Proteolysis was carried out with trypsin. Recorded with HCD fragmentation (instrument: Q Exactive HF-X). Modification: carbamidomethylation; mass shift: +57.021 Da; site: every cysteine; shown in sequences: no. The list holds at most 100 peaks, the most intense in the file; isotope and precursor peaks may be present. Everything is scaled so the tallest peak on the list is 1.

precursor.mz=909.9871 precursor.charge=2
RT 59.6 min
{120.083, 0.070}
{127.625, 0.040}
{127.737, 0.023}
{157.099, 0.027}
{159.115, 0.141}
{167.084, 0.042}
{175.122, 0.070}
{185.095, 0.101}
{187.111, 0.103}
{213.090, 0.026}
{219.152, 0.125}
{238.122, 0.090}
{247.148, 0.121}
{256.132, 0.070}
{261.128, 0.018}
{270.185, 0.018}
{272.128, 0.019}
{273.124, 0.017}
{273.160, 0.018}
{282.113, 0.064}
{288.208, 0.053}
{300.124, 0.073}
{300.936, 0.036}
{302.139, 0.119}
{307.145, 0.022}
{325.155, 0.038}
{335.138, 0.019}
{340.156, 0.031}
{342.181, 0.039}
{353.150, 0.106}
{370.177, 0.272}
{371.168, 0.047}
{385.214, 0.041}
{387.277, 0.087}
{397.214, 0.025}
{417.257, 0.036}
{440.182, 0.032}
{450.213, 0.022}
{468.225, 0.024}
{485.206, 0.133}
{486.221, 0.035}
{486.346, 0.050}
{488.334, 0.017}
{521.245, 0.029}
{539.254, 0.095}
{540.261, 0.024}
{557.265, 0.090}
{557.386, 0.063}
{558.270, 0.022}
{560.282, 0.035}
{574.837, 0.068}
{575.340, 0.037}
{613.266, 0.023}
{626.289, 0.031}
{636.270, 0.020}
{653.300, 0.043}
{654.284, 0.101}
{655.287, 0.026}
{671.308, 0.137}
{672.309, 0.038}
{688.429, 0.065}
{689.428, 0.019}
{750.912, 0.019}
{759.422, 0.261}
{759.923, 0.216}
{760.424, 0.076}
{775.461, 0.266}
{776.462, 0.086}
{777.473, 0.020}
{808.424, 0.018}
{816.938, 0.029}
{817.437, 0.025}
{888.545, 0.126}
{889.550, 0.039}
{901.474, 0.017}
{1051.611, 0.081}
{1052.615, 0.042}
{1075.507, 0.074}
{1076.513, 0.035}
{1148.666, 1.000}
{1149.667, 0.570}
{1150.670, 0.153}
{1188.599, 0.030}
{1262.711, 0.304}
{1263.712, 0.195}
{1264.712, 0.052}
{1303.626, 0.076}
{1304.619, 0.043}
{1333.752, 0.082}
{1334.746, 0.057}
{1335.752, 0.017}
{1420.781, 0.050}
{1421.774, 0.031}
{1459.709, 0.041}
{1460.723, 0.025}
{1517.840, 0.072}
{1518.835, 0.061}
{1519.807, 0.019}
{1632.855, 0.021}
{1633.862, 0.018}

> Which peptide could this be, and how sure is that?
SVDPSANPYLSMAVVLR
Confidence: 0.99

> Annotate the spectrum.
- 175.122: y1 +R
- 288.208: y2 +L
- 387.277: y3 +V
- 486.346: y4 +V
- 557.386: y5 +A
- 688.429: y6 +M
- 775.461: y7 +S
- 888.545: y8 +L
- 1051.611: y9 +Y
- 1148.666: y10 +P
- 574.837: y10 2+
- 1262.711: y11 +N
- 1333.752: y12 +A
- 1420.781: y13 +S
- 1517.840: y14 +P
- 759.422: y14 2+
- 1632.855: y15 +D
- 816.938: y15 2+
- 187.111: b2 +SV
- 302.139: b3 +D
- 557.265: b6 +PSA
- 671.308: b7 +N
- 750.912: y14-NH3 2+
- 808.424: y15-NH3 2+
- 539.254: b6-H2O
- 653.300: b7-H2O
- 654.284: b7-NH3
- 159.115: a2
- 901.474: precursor-NH3 2+
- 157.099: internal PS-CO
- 167.084: internal PS-H2O
- 185.095: internal PS
- 213.090: internal DP
- 238.122: internal PSA-H2O
- 256.132: internal PSA
- 261.128: internal PY
- 270.185: internal AVV
- 273.124: internal SAN
- 282.113: internal DPS-H2O
- 300.124: internal DPS
- 370.177: internal PSAN
- 540.261: b6-H2O isotope
- 558.270: b6 isotope
- 575.340: y10 2+ isotope
- 655.287: b7-NH3 isotope
- 672.309: b7 isotope
- 689.428: y6 isotope
- 759.923: y14 2+ isotope
- 760.424: y14 2+ 2nd isotope
- 776.462: y7 isotope
- 777.473: y7 2nd isotope
- 817.437: y15 2+ isotope
- 889.550: y8 isotope
- 1052.615: y9 isotope
- 1149.667: y10 isotope
- 1150.670: y10 2nd isotope
- 1263.712: y11 isotope
- 1264.712: y11 2nd isotope
- 1334.746: y12 isotope
- 1335.752: y12 2nd isotope
- 1421.774: y13 isotope
- 1518.835: y14 isotope
- 1633.862: y15 isotope

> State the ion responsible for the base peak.
The peak at m/z 1148.666 is the ion y10, which here means the last 10 residues (PYLSMAVVLR), charge 1+.

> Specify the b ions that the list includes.
b2, b3, b6 and b7.

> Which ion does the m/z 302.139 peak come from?
Ion b3 is the peak at m/z 302.139: the first 3 residues (SVD), charge 1+.

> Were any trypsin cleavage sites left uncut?
No missed sites.